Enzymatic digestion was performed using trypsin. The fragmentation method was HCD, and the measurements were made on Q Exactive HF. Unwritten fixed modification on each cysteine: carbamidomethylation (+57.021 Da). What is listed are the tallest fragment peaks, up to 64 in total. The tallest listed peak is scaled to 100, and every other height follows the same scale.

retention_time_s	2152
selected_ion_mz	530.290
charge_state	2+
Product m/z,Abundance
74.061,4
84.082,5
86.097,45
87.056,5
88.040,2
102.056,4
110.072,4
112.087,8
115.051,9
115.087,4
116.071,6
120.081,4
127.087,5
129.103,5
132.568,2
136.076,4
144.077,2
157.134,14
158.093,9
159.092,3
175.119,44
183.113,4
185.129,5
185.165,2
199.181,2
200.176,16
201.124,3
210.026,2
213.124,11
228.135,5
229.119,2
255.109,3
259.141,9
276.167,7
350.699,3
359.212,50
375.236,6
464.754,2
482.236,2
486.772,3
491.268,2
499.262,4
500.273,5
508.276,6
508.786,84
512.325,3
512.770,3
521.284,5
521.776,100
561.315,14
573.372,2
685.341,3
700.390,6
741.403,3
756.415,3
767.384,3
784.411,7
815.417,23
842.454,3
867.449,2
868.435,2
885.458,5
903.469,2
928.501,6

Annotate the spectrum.
y1	175.119
y2	276.167
y3	375.236
y4	561.315
y5²⁺	359.212
b1	115.051
b2	228.135
b4	499.262
b5	685.341
b6	784.411
b7	885.458
y1-NH3	158.093
y2-NH3	259.141
y5-NH3	700.390
y5-NH3²⁺	350.699
y6-NH3	815.417
y7-NH3	928.501
y7-NH3²⁺	464.754
b4-NH3	482.236
b6-NH3	767.384
b7-H2O	867.449
b7-NH3	868.435
a1	87.056
a6	756.415
p-H2O²⁺	521.284
p-NH3²⁺	521.776
int. VT-H2O	183.113
int. VT	201.124
int. ID	229.119
immonium T	74.061
immonium L/I	86.097
immonium D	88.040
immonium R-NH3	112.087
immonium W	159.092

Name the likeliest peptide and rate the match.
* [+43.0058]-AIDRWVTR (90%)

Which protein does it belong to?
Protease HtpX homolog (htpX, A0A0S4KUW9), residues 245 to 252.

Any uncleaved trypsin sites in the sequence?
Cleavage was missed after R4, for a total of 1.